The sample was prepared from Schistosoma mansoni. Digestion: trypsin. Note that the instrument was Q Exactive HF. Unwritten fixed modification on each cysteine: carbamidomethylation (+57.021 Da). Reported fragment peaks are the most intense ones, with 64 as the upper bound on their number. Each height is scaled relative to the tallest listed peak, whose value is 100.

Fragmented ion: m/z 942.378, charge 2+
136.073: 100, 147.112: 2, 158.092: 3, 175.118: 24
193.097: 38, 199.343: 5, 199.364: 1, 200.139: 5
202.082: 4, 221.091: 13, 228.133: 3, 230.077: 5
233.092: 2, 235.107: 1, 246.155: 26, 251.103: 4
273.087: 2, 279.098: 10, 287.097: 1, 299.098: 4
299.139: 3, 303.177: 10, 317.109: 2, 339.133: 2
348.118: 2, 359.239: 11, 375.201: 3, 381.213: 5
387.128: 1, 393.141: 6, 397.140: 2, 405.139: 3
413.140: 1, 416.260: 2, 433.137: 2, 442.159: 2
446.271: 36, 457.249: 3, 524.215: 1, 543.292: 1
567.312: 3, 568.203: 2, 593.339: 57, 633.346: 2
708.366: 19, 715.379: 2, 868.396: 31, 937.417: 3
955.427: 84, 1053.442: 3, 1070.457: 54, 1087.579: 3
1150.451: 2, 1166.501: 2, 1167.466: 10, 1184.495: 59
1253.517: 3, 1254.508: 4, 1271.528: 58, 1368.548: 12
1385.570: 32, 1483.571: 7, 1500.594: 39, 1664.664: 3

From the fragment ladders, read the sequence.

The precursor sits at m/z 942.378 with charge 2+, so the neutral mass is 1882.741 Da.

Take water plus a proton (19.018) as the start and read the y series from the C-terminus:
y1 175.118: +156.100 = R
y2 246.155: +71.037 = A
y3 359.239: +113.084 = L/I
y4 446.271: +87.032 = S
y5 593.339: +147.068 = F
y6 708.366: +115.027 = D
y7 868.396: +160.030 = C(+57.02)
y8 955.427: +87.031 = S
y9 1070.457: +115.030 = D
y10 1184.495: +114.038 = N
y11 1271.528: +87.033 = S
y12 1385.570: +114.042 = N
y13 1500.594: +115.024 = D
Gap between the last y ion and the whole peptide (MH+): 383.15 = an unread stretch

Together the steps give {383.15}DNSNDSCDFSLAR, with each open stretch written as its mass. I and L are not distinguished.

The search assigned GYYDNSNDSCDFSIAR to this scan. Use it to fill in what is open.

- GYY: calculated 383.148, observed 383.15
The whole peptide comes to 1882.743 Da, against 1882.741 measured.

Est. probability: 0.99
Ions assigned: immonium Y at 136.073 | y1-NH3 at 158.092 | y1 at 175.118 | a2 at 193.097 | NS internal at 202.082 | b2 at 221.091 | DN internal at 230.077 | FS internal at 235.107 | y2 at 246.155 | YD-CO internal at 251.103 | YD internal at 279.098 | DNS-H2O internal at 299.098 | DNS internal at 317.109 | y3 at 359.239 | YDN internal at 393.141 | YYD internal at 442.159 | y4 at 446.271 | y5 at 593.339 | y6 at 708.366 | y7 at 868.396 | y8-H2O at 937.417 | y8 at 955.427 | y9 at 1070.457 | y10-NH3 at 1167.466 | y10 at 1184.495 | y11-H2O at 1253.517 | y11-NH3 at 1254.508 | y11 at 1271.528 | y12-NH3 at 1368.548 | y12 at 1385.570 | y13-NH3 at 1483.571 | y13 at 1500.594